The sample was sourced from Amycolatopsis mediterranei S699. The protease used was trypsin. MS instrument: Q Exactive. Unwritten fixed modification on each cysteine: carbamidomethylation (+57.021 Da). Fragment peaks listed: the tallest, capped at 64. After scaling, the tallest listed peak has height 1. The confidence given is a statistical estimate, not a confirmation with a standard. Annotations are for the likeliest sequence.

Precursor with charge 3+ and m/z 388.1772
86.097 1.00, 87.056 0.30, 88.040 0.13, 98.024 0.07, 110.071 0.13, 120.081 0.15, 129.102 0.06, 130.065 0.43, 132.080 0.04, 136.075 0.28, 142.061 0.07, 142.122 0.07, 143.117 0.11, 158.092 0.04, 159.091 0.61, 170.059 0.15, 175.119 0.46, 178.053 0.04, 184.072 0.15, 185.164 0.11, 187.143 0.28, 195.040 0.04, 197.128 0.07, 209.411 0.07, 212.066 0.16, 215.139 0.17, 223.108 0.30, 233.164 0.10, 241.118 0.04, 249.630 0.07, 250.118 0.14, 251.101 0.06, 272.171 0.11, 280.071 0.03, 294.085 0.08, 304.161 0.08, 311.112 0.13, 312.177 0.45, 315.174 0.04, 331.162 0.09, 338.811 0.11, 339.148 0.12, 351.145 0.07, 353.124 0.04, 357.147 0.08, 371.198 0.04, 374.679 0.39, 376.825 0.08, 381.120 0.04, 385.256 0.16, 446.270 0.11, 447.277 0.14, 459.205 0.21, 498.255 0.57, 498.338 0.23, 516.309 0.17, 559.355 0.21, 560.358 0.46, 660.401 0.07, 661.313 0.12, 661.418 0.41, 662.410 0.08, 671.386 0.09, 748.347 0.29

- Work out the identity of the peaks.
  175.12 y1 +R; 312.18 y2 +H; 498.26 y3 +W; 249.63 y3++; 661.31 y4 +Y; 331.16 y4++; 748.35 y5 +S; 374.68 y5++; 158.09 y1-NH3; 241.12 y3-NH3++; 459.21 y6-NH3++; 212.07 b2-NH3; 87.06 a1; 110.07 imm. H; 136.08 imm. Y; 159.09 imm. W

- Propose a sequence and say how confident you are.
  1. NNWSYWHR [99%]

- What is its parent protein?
  Branched-chain amino acid ABC transporter periplasmic protein (RAM_31480, A0A9R0UBG1), residues 139 to 146.

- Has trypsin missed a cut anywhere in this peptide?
  Missed sites: 0.

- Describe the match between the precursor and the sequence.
  -0.6 ppm, based on a calculated m/z of 388.1774.

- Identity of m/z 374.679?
  mz=374.679; ion=y5++; description=the last 5 residues (SYWHR), charge 2+